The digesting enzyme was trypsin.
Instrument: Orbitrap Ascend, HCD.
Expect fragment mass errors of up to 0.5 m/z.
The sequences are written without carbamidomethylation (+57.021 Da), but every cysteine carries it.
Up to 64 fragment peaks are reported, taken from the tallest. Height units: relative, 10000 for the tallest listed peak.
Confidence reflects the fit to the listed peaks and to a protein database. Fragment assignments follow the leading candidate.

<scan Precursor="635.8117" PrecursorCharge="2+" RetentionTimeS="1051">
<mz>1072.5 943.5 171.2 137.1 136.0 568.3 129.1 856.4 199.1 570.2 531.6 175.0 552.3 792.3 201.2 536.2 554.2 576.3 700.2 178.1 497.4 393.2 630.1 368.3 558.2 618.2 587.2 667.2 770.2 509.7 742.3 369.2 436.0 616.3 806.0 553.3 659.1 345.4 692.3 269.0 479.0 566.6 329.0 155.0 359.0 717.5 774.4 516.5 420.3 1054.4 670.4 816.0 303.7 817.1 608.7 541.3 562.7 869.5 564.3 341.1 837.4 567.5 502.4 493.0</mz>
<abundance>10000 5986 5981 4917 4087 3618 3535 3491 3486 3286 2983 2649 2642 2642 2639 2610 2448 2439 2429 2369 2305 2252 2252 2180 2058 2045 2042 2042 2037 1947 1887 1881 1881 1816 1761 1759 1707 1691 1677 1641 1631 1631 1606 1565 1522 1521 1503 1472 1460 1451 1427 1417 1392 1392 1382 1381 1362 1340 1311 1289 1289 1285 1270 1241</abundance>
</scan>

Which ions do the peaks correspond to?
137.1 y1-H2O
155.0 y1
171.2 a2
199.1 b2
368.3 y3
497.4 y4
568.3 y5
774.4 b7
856.4 y7
943.5 y8
1072.5 y9

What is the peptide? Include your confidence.
VVESCQAEVNK[Label:13C(6)15N(2)]
Probability: 99%
Alternatives: -

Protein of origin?
BRISC complex subunit Abraxas 2 (ABRAXAS2, Q15018), residues 233 to 243.

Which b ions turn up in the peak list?
b2 and b7.

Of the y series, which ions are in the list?
y1, y3, y4, y5, y7, y8 and y9.